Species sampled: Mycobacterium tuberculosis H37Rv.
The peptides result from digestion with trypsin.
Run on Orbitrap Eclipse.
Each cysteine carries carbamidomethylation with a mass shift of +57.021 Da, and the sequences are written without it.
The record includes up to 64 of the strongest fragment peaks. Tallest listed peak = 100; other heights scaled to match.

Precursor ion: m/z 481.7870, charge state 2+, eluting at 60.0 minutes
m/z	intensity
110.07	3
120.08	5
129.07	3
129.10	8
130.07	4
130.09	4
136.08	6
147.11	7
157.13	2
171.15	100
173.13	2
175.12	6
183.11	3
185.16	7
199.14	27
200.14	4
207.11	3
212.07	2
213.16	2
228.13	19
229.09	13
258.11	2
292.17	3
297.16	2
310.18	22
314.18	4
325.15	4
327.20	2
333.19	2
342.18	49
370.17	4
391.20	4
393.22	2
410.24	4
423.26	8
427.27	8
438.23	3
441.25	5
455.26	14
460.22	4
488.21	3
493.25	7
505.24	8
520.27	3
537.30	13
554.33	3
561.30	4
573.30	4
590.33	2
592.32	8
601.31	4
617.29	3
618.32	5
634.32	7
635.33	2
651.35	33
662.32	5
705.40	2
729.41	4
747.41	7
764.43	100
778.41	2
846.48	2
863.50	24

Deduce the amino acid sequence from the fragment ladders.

With m/z 481.7870 and charge 2+, the precursor has a neutral mass of 961.559 Da.

y ladder from the C-terminus, baseline water + proton = 19.018:
y1 147.11: +128.09 = K
y2 310.18: +163.07 = Y
y3 423.26: +113.08 = L/I
y4 537.30: +114.04 = N
y5 651.35: +114.05 = N
y6 764.43: +113.08 = L/I
y7 863.50: +99.07 = V
MH+ exceeds the last y ion by 99.07, corresponding to V

The peptide matched here is VVINNLYK; its mass is calculated as 961.560 Da. The steps do not tell L from I, so the letters chosen there are not shown by the ladders.

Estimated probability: 99%
Explained peaks:
y1-18: 129.10
y1-17: 130.09
imm(Y): 136.08
y1: 147.11
a2: 171.15
VI-28 internal: 185.16
b2: 199.14
IN-28 internal: 200.14
VI internal: 213.16
IN internal: 228.13
NN internal: 229.09
y2-18: 292.17
y2: 310.18
VIN internal: 327.20
INN internal: 342.18
NLY internal: 391.20
y3: 423.26
VINN internal: 441.25
INNL internal: 455.26
NNLY internal: 505.24
y4-17: 520.27
y4: 537.30
y5-17: 634.32
y5: 651.35
y6-17: 747.41
y6: 764.43
y7-17: 846.48
y7: 863.50